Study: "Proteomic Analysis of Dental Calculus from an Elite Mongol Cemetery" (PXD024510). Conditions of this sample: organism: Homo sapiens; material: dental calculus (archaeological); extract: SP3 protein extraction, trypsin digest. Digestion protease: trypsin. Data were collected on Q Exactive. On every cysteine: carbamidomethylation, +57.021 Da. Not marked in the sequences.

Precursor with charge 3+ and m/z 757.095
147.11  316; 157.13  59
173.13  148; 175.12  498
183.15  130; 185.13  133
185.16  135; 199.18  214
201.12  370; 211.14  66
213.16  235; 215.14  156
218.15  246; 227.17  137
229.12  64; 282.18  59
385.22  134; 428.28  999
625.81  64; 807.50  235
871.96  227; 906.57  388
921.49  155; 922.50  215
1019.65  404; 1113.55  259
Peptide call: RIDVPLLVIHGDGDQNVPLAK
Est. probability: 90%
Modifications: none
Intensity explained: 83%
Order not shown by the fragments: R1-D3, V4-L7, G11-N16, P18-L19
Assigned peaks:
- y4, 428.28
- b9, 1019.65
- b8, 906.57
- y2-NH3, 201.12
- y1, 147.11
- y11, 1113.55
- y2, 218.15
- int LV, 213.16
- b7, 807.50
- b16^2+, 871.96
- int LL-CO, 199.18
- b17^2+, 921.49
- int LL, 227.17
- int LV-CO, 185.16
- b3, 385.22
- int LA, 185.13
- int PL-CO, 183.15
- int PL, 211.14
- int ID, 229.12
- y12^2+, 625.81
- int LA-CO, 157.13
- int PLA, 282.18